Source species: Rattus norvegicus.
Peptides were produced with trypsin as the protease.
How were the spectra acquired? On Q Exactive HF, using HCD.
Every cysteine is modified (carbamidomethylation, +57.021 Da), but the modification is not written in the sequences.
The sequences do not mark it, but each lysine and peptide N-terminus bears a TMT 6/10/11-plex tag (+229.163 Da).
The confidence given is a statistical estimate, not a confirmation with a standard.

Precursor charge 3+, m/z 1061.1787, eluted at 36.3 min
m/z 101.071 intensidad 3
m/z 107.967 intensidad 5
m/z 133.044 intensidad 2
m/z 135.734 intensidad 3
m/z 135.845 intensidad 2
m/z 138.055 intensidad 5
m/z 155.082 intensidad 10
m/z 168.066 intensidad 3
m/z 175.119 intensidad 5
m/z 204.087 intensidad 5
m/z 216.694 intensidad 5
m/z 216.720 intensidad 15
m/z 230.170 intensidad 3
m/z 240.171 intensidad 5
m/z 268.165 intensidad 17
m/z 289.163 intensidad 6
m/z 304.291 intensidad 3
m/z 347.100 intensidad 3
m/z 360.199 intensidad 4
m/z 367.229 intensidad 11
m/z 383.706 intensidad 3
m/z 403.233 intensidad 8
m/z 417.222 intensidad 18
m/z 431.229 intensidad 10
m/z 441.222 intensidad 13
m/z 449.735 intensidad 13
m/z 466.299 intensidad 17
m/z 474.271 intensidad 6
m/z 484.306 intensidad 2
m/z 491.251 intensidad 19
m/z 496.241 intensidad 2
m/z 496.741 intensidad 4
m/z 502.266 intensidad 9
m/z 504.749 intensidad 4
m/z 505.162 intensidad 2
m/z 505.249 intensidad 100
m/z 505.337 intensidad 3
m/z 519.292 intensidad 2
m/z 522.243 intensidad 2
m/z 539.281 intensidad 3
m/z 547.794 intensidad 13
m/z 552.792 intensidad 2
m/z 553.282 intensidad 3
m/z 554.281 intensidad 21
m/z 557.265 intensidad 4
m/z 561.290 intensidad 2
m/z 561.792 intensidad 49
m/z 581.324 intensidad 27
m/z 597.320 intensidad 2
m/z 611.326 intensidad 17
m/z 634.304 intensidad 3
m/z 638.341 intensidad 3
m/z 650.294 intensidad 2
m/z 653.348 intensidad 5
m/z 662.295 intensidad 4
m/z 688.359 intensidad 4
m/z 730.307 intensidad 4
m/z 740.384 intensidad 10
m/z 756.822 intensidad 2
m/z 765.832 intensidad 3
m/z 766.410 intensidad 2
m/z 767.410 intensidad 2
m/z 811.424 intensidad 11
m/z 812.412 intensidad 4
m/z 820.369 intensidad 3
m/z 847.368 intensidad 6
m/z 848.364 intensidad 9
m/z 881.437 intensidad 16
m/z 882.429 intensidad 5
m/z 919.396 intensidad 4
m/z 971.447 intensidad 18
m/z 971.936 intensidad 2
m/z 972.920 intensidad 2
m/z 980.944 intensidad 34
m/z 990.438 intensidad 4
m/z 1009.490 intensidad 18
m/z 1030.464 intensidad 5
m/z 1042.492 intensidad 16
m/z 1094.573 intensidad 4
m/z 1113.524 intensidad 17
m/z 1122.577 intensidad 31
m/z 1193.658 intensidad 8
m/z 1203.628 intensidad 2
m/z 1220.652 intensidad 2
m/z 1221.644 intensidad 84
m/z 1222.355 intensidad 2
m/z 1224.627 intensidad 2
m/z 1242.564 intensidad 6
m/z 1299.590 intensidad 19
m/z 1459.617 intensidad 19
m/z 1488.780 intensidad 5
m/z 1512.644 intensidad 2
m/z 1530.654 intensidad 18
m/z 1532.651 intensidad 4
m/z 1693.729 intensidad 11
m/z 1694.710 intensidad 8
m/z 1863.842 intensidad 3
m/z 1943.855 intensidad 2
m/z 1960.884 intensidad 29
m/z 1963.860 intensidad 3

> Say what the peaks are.
175.119 y(1) +R, 289.163 y(2) +N, 360.199 y(3) +A, 417.222 y(4) +G, 554.281 y(5) +H, 653.348 y(6) +V, 740.384 y(7) +S, 811.424 y(8) +A, 971.447 y(9) +C, 1042.492 y(10) +A, 1113.524 y(11) +A, 557.265 y(11) 2+, 1242.564 y(12) +E, 1299.590 y(13) +G, 650.294 y(13) 2+, 1459.617 y(14) +C, 730.307 y(14) 2+, 1530.654 y(15) +A, 765.832 y(15) 2+, 1693.729 y(16) +Y, 847.368 y(16) 2+, 1863.842 y(18) +GL, 1960.884 y(19) +P, 980.944 y(19) 2+, 1030.464 y(20) 2+ +V, 367.229 b(1) +H, 466.299 b(2) +V, 581.324 b(3) +N[+0.9840], 638.341 b(4) +G, 766.410 b(5) +Q, 383.706 b(5) 2+, 881.437 b(6) +D, 441.222 b(6) 2+, 1009.490 b(7) +Q, 505.249 b(7) 2+, 1122.577 b(8) +I, 561.792 b(8) 2+, 1221.644 b(9) +V, 611.326 b(9) 2+, 688.359 b(11) 2+ +PG, 1512.644 y(15)-H2O, 756.822 y(15)-H2O 2+, 1943.855 y(19)-NH3, 971.936 y(19)-H2O 2+, 496.241 b(7)-H2O 2+, 496.741 b(7)-NH3 2+, 552.792 b(8)-H2O 2+, 553.282 b(8)-NH3 2+, 1203.628 b(9)-H2O, 1193.658 a(9), 155.082 internal PG, 268.165 internal PGL, 347.100 internal CGE, 431.229 internal PGLY, 502.266 internal PGLYA, 662.295 internal PGLYAC, 101.071 imm(Q), 133.044 imm(C(cam)), 230.170 cleaved tag

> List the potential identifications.
HVN[+0.9840]GQDQIVPGLYACGEAACASVHGANR
Reliability: almost certain, 99%

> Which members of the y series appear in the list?
y1, y2, y3, y4, y5, y6, y7, y8, y9, y10, y11, y12, y13, y14, y15, y16, y18, y19 and y20.

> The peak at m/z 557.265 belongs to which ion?
m/z 557.265 is y(11) 2+: the last 11 residues (AACASVHGANR), charge 2+.

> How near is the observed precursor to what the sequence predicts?
The expected m/z is 1061.1750, making the error +3.5 ppm.

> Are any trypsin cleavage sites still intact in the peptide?
Count: 0.